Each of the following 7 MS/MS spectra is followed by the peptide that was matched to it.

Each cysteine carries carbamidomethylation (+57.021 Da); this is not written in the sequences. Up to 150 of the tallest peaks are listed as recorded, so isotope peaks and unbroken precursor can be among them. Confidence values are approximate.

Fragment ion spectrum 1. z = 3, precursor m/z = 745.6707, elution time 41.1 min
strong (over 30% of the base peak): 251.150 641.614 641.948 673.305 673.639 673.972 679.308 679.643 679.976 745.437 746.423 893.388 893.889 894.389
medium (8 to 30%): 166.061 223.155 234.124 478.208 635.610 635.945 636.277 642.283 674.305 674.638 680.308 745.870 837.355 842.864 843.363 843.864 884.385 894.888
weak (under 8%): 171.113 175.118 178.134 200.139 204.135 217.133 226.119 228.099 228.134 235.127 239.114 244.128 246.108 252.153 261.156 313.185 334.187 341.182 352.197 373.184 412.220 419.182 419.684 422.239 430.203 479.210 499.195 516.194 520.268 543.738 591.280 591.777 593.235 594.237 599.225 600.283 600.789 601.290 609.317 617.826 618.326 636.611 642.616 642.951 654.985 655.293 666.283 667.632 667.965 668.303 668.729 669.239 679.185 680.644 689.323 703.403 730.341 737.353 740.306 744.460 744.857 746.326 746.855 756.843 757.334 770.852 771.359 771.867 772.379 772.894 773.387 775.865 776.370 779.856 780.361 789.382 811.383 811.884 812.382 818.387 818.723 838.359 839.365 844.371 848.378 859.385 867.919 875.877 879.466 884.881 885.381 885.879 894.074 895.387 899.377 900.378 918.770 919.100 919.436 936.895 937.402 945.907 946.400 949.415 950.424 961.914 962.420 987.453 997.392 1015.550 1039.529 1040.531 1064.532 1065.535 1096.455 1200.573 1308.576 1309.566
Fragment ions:
261.156 y2 +NK
478.208 y4 +GC
593.235 y5 +D
740.306 y6 +F
837.355 y7 +P
419.182 y7++
997.392 y8 +C
499.195 y8++
1096.455 y9 +V
756.843 y12++ +RPY
842.864 y14++ +GD
893.388 y15++ +T
961.914 y16++ +H
641.614 y16+++
679.308 y17+++ +I
879.466 b7
244.128 y2-NH3
884.385 y15-H2O++
334.187 internal IHT-H2O
352.197 internal IHT
430.203 internal TGDR
419.684 y7++ isotope
479.210 y4 isotope
594.237 y5 isotope
641.948 y16+++ isotope
642.283 y16+++ 2nd isotope
642.616 y16+++ 3rd isotope
679.643 y17+++ isotope
679.976 y17+++ 2nd isotope
680.308 y17+++ 3rd isotope
838.359 y7 isotope
839.365 y7 2nd isotope
843.363 y14++ isotope
843.864 y14++ 2nd isotope
844.371 y14++ 3rd isotope
884.881 y15-H2O++ isotope
885.381 y15-H2O++ 2nd isotope
885.879 y15-H2O++ 3rd isotope
893.889 y15++ isotope
894.389 y15++ 2nd isotope
894.888 y15++ 3rd isotope
962.420 y16++ isotope
Peptide matches:
1) [+43.0058]-RIHTGDRPYVCPFDGCNK: 90%
Molecular formula: C94H143N31O29S2 | Bonds covered: 13 of 17 | Measured neutral mass: 2233.990 Da

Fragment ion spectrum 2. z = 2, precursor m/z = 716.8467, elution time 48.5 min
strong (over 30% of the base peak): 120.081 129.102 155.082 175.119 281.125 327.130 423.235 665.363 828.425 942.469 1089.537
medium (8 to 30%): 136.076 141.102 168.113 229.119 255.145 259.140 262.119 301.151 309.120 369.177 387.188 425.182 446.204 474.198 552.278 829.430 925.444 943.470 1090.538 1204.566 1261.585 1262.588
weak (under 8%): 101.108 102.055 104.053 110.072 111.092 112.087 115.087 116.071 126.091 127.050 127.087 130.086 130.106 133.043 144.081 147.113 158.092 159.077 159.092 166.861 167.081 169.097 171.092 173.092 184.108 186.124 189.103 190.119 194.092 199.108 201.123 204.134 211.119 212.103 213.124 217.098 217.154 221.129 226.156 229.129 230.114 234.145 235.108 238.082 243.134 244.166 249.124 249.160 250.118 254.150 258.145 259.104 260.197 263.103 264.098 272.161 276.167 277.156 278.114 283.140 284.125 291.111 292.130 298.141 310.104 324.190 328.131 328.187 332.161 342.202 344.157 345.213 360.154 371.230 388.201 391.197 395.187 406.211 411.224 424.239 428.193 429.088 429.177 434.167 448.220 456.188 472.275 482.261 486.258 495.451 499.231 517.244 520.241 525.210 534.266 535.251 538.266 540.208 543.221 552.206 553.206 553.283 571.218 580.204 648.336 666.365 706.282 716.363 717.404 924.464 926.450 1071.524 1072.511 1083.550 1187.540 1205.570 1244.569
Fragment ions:
147.113 y1 +K
423.235 y3 +EF
552.278 y4 +E
665.363 y5 +L
828.425 y6 +Y
942.469 y7 +N
1089.537 y8 +F
1204.566 y9 +D
1261.585 y10 +G
229.129 b2 +[+43.0058]-KG
344.157 b3 +D
129.102 y1-H2O
130.086 y1-NH3
277.156 y2-NH3
534.266 y4-H2O
535.251 y4-NH3
648.336 y5-NH3
924.464 y7-H2O
925.444 y7-NH3
1071.524 y8-H2O
1072.511 y8-NH3
1187.540 y9-NH3
1244.569 y10-NH3
211.119 b2-H2O
212.103 b2-NH3
327.130 b3-NH3
474.198 b4-NH3
101.108 Imm-K
102.055 Imm-E
120.081 Imm-F
136.076 Imm-Y
130.106 y1-H2O isotope
328.131 b3-NH3 isotope
424.239 y3 isotope
553.283 y4 isotope
666.365 y5 isotope
829.430 y6 isotope
926.450 y7-NH3 isotope
943.470 y7 isotope
1090.538 y8 isotope
1205.570 y9 isotope
1262.588 y10 isotope
Peptide matches:
1) [+43.0058]-KGDFNYLEEFK: 85%
Molecular formula: C66H93N15O21 | Bonds covered: 9 of 10 | Measured neutral mass: 1431.679 Da

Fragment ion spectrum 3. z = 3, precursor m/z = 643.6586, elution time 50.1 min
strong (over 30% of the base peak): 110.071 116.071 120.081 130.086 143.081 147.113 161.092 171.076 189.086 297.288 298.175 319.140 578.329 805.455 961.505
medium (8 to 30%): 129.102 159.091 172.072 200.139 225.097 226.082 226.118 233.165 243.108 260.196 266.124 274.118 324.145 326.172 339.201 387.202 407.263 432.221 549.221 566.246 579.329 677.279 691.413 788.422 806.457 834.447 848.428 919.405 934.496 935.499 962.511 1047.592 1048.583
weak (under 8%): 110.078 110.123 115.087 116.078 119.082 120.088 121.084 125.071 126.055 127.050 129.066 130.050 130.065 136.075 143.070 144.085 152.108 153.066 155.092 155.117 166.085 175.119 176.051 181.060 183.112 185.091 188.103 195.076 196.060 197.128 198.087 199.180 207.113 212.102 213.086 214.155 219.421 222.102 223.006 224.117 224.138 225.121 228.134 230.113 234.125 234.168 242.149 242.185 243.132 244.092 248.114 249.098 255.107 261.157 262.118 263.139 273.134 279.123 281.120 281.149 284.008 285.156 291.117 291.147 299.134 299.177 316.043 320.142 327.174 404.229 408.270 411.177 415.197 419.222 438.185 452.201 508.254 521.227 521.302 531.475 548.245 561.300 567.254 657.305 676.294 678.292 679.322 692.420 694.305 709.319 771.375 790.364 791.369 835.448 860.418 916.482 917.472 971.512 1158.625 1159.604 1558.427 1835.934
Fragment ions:
147.113 y1 +K
260.196 y2 +I
407.263 y3 +F
521.302 y4 +N
261.157 y4++
578.329 y5 +G
691.413 y6 +I
805.455 y7 +N
934.496 y8 +E
189.086 b2 +ST
129.102 y1-H2O
130.086 y1-NH3
242.185 y2-H2O
561.300 y5-NH3
788.422 y7-NH3
916.482 y8-H2O
917.472 y8-NH3
171.076 b2-H2O
299.134 b3-H2O
161.092 a2
172.072 internal GN
200.139 internal NI-CO
212.102 internal TQ-H2O
214.155 internal QL-CO
225.121 internal LE-H2O
226.082 internal EN-H2O
228.134 internal NI
230.113 internal TQ
234.125 internal NF-CO
242.149 internal QL
243.108 internal QN
243.132 internal LE
244.092 internal EN
262.118 internal NF
266.124 internal HQ
285.156 internal NIG
319.140 internal GNF
324.145 internal WH
432.221 internal IGNF
438.185 internal NWH
452.201 internal WHQ
508.254 internal HQLE
566.246 internal QNWH
110.071 Imm-H
120.081 Imm-F
159.091 Imm-W
121.084 Imm-F isotope
320.142 internal GNF isotope
408.270 y3 isotope
567.254 internal QNWH isotope
579.329 y5 isotope
692.420 y6 isotope
806.457 y7 isotope
935.499 y8 isotope
Peptide matches:
1) STQNWHQLENIGNFIK: 99%
Molecular formula: C86H129N25O26 | Bonds covered: 9 of 15 | Measured neutral mass: 1927.954 Da

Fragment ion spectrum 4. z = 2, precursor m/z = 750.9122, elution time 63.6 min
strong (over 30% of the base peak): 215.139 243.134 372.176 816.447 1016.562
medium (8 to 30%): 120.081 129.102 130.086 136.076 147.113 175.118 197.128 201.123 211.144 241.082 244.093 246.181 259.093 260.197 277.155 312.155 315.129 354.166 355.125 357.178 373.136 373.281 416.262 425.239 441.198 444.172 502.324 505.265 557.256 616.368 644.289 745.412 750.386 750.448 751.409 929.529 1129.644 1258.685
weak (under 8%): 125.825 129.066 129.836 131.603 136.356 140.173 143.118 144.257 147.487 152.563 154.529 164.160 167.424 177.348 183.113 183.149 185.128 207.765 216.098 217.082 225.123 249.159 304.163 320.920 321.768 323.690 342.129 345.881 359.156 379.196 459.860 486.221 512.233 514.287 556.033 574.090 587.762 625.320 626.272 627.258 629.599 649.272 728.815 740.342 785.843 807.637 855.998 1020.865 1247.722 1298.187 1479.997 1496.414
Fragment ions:
147.113 y1 +K
260.197 y2 +L
373.281 y3 +L
502.324 y4 +Q[+0.9840]
616.368 y5 +N
745.412 y6 +E
816.447 y7 +A
929.529 y8 +L
1016.562 y9 +S
1129.644 y10 +L
1258.685 y11 +E
243.134 b2 +LE
372.176 b3 +E
129.102 y1-H2O
130.086 y1-NH3
225.123 b2-H2O
354.166 b3-H2O
215.139 a2
183.113 internal LS-H2O
185.128 internal LA
201.123 internal LS
216.098 internal EN-CO
241.082 internal EE-H2O
244.093 internal EN
259.093 internal EE
315.129 internal AEN
355.125 internal ENQ[+0.9840]-H2O
357.178 internal NQ[+0.9840]L
373.136 internal ENQ[+0.9840]
444.172 internal AENQ[+0.9840]
486.221 internal ENQ[+0.9840]L
Peptide matches:
1) LEELSLAENQ[+0.9840]LLK: 90%
2) LEELSLAEN[+0.9840]QLLK: 5%
These differ only in where the modification sits.
Molecular formula: C66H113N15O24 | Bonds covered: 11 of 12 | Measured neutral mass: 1499.810 Da

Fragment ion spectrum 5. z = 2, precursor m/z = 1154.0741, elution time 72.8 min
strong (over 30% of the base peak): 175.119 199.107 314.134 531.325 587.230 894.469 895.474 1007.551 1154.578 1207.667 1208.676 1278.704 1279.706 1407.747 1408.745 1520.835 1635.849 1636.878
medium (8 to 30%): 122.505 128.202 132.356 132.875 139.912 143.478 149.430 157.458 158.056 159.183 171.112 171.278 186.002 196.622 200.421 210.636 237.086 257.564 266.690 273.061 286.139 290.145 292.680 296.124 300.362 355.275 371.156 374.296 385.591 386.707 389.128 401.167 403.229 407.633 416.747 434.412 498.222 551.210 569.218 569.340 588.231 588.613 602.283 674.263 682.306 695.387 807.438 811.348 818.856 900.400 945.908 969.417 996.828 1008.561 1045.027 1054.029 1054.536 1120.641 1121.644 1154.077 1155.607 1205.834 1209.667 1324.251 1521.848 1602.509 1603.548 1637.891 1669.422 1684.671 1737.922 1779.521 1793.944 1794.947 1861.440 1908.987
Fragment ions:
175.119 y1 +R
290.145 y2 +D
403.229 y3 +L
531.325 y4 +K
807.438 y6 +FE
894.469 y7 +S
1007.551 y8 +L
1120.641 y9 +L
1207.667 y10 +S
1278.704 y11 +A
1407.747 y12 +E
1520.835 y13 +L
1635.849 y14 +D
1793.944 y16 +GT
1054.029 y19++ +PTD
900.400 b9
1045.027 y19-H2O++
1154.077 p++
171.112 internal PT-CO
199.107 internal PT
286.139 internal SPT
296.124 internal PTD-H2O
314.134 internal PTD
371.156 internal PTDG
389.128 internal DGTD
401.167 internal SPTD
587.230 internal PTDGTD
588.231 internal PTDGTD isotope
895.474 y7 isotope
1008.561 y8 isotope
1054.536 y19++ isotope
1121.644 y9 isotope
1208.676 y10 isotope
1279.706 y11 isotope
1408.745 y12 isotope
1521.848 y13 isotope
1794.947 y16 isotope
Peptide matches:
1) [+42.0106]-ASPTDGTDLEASLLSFEKLDR: 99%
Molecular formula: C99H159N25O38 | Bonds covered: 15 of 20 | Measured neutral mass: 2306.134 Da

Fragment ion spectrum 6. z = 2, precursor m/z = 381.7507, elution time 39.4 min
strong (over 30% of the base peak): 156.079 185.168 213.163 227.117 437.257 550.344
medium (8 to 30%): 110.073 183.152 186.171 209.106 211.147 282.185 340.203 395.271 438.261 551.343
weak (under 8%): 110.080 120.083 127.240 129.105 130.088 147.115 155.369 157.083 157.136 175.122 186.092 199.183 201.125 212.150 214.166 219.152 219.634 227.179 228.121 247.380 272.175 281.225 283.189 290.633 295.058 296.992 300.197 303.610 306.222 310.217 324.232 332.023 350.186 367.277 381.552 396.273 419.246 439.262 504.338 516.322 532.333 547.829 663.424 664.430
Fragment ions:
156.079 y1 +H
227.117 y2 +A
340.203 y3 +L
437.257 y4 +P
550.344 y5 +L
663.424 y6 +L
213.163 b2 +VL
209.106 y2-H2O
419.246 y4-H2O
185.168 a2
183.152 internal LP-CO
199.183 internal LL-CO
211.147 internal LP
227.179 internal LL
282.185 internal PLA
324.232 internal LLP
395.271 internal LPLA
110.073 Imm-H
157.083 y1 isotope
186.171 a2 isotope
212.150 internal LP isotope
214.166 b2 isotope
228.121 y2 isotope
283.189 internal PLA isotope
396.273 internal LPLA isotope
438.261 y4 isotope
439.262 y4 2nd isotope
551.343 y5 isotope
664.430 y6 isotope
Peptide matches:
1) VLLPLAH: 98%
Molecular formula: C37H63N9O8 | Bonds covered: 6 of 6 | Measured neutral mass: 761.487 Da

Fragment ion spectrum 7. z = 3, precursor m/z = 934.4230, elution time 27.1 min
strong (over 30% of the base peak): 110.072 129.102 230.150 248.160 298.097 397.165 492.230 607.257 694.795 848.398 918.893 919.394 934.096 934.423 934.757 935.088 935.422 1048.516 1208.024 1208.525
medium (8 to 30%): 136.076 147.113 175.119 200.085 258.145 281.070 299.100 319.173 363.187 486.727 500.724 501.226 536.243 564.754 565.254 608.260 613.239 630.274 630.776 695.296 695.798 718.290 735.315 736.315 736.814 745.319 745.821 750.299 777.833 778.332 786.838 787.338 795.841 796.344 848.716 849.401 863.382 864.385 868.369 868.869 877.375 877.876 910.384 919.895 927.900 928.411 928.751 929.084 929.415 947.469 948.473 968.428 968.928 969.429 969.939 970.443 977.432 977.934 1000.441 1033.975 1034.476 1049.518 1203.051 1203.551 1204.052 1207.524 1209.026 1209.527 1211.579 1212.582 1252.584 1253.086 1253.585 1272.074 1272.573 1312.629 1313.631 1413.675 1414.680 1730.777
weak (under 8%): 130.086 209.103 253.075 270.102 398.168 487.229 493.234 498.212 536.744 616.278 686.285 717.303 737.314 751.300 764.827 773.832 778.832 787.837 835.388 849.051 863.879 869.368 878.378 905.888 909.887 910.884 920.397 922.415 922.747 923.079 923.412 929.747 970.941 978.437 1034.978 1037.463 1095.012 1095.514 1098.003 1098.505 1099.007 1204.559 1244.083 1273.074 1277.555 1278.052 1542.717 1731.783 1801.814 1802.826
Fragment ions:
147.113 y1 +K
248.160 y2 +T
363.187 y3 +D
492.230 y4 +E
607.257 y5 +N[+0.9840]
735.315 y6 +Q
848.398 y7 +L
947.469 y8 +V
1048.516 y9 +T
1211.579 y10 +Y
1312.629 y11 +T
1413.675 y12 +T
1542.717 y13 +E
1730.777 y15 +GM
1801.814 y16 +A
969.939 y17++ +H
1095.012 y19++ +HI
1203.051 y21++ +TD
1252.584 y22++ +V
298.097 b2 +CH
397.165 b3 +V
498.212 b4 +T
613.239 b5 +D
750.299 b6 +H
863.382 b7 +I
1000.441 b8 +H
500.724 b8++
536.243 b9++ +A
564.754 b10++ +G
630.274 b11++ +M
694.795 b12++ +E
745.319 b13++ +T
795.841 b14++ +T
877.375 b15++ +Y
927.900 b16++ +T
977.432 b17++ +V
1033.975 b18++ +L
1098.003 b19++ +Q
1277.555 b22++ +N[+0.9840]ED
129.102 y1-H2O
130.086 y1-NH3
230.150 y2-H2O
717.303 y6-H2O
718.290 y6-NH3
736.315 b13-H2O++
786.838 b14-H2O++
868.369 b15-H2O++
918.893 b16-H2O++
968.428 b17-H2O++
270.102 a2
835.388 a7
928.411 p-H2O+++
934.423 p+++
209.103 internal HA
110.072 Imm-H
136.076 Imm-Y
299.100 b2 isotope
398.168 b3 isotope
493.234 y4 isotope
501.226 b8++ isotope
536.744 b9++ isotope
565.254 b10++ isotope
608.260 y5 isotope
630.776 b11++ isotope
695.296 b12++ isotope
695.798 b12++ 2nd isotope
736.814 b13-H2O++ isotope
737.314 b13-H2O++ 2nd isotope
745.821 b13++ isotope
751.300 b6 isotope
787.338 b14-H2O++ isotope
787.837 b14-H2O++ 2nd isotope
796.344 b14++ isotope
849.401 y7 isotope
864.385 b7 isotope
868.869 b15-H2O++ isotope
869.368 b15-H2O++ 2nd isotope
877.876 b15++ isotope
878.378 b15++ 2nd isotope
919.394 b16-H2O++ isotope
919.895 b16-H2O++ 2nd isotope
920.397 b16-H2O++ 3rd isotope
928.751 p-H2O+++ isotope
929.084 p-H2O+++ 2nd isotope
929.415 p-H2O+++ 3rd isotope
934.757 p+++ isotope
935.088 p+++ 2nd isotope
935.422 p+++ 3rd isotope
948.473 y8 isotope
968.928 b17-H2O++ isotope
969.429 b17-H2O++ 2nd isotope
970.443 y17++ isotope
970.941 y17++ 2nd isotope
977.934 b17++ isotope
978.437 b17++ 2nd isotope
1034.476 b18++ isotope
1034.978 b18++ 2nd isotope
1049.518 y9 isotope
1095.514 y19++ isotope
1098.505 b19++ isotope
1099.007 b19++ 2nd isotope
1203.551 y21++ isotope
1204.052 y21++ 2nd isotope
1204.559 y21++ 3rd isotope
1212.582 y10 isotope
1253.086 y22++ isotope
1253.585 y22++ 2nd isotope
1278.052 b22++ isotope
1313.631 y11 isotope
1414.680 y12 isotope
1731.783 y15 isotope
1802.826 y16 isotope
Peptide matches:
1) CHVTDHIHAGMETTYTVLQN[+0.9840]EDTK: 99%
Molecular formula: C117H181N33O43S2 | Bonds covered: 22 of 23 | Measured neutral mass: 2800.247 Da

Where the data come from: Species sampled: Homo sapiens. Acquired with HCD fragmentation.